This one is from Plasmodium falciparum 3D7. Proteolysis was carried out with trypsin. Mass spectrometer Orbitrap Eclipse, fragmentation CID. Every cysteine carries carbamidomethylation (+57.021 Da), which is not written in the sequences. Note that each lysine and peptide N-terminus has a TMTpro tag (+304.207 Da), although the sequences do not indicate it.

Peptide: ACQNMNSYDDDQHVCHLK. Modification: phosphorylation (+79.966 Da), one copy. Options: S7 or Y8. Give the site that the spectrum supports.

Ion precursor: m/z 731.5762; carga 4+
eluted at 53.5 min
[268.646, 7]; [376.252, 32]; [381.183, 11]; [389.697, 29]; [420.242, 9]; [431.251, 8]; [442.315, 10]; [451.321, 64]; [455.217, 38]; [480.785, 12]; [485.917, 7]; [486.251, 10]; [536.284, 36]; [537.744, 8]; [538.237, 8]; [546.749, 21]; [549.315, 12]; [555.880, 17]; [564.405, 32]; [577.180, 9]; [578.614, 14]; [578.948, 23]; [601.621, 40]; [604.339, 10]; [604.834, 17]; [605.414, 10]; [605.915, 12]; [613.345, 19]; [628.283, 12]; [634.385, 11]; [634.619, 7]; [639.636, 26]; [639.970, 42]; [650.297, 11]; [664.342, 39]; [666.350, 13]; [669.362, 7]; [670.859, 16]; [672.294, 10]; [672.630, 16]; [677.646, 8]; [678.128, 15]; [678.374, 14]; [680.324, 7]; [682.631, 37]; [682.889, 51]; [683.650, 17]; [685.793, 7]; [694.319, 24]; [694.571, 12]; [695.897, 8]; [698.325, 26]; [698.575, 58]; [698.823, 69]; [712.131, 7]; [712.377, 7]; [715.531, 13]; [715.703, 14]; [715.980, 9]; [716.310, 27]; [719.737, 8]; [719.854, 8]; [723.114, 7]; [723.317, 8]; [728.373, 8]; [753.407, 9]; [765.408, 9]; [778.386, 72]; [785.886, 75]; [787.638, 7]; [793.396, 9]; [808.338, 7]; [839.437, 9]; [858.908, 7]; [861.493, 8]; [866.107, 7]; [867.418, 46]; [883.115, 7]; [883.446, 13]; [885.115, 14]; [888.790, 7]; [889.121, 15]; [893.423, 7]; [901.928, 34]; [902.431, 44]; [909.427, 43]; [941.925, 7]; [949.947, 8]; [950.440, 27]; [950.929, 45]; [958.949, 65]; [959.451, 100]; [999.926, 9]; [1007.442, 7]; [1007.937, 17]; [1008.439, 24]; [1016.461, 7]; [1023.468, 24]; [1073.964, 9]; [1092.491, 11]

The site that agrees with y11+++ at 578.614 and y11++ at 867.418 is S7 and not Y8. The site is S7: ACQNMNS[Phospho]YDDDQHVCHLK.

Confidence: 0.99
Explained peaks: 451.321 = y1 | 564.405 = y2 | 861.493 = y4 | 431.251 = y4++ | 480.785 = y5++ | 549.315 = y6++ | 613.345 = y7++ | 670.859 = y8++ | 728.373 = y9++ | 485.917 = y9+++ | 785.886 = y10++ | 867.418 = y11++ | 578.614 = y11+++ | 1007.937 = y13++ | 672.294 = y13+++ | 715.980 = y14+++ | 376.252 = b1 | 536.284 = b2 | 664.342 = b3 | 778.386 = b4 | 909.427 = b5 | 1023.468 = b6 | 604.834 = y7-NH3++ | 719.854 = y9-NH3++ | 858.908 = y11-NH3++ | 901.928 = y12-H3PO4++ | 958.949 = y13-H3PO4++ | 1092.491 = b7-H3PO4 | 486.251 = y9+++ isotope | 578.948 = y11+++ isotope | 672.630 = y13+++ isotope | 902.431 = y12-H3PO4++ isotope | 959.451 = y13-H3PO4++ isotope | 1008.439 = y13++ isotope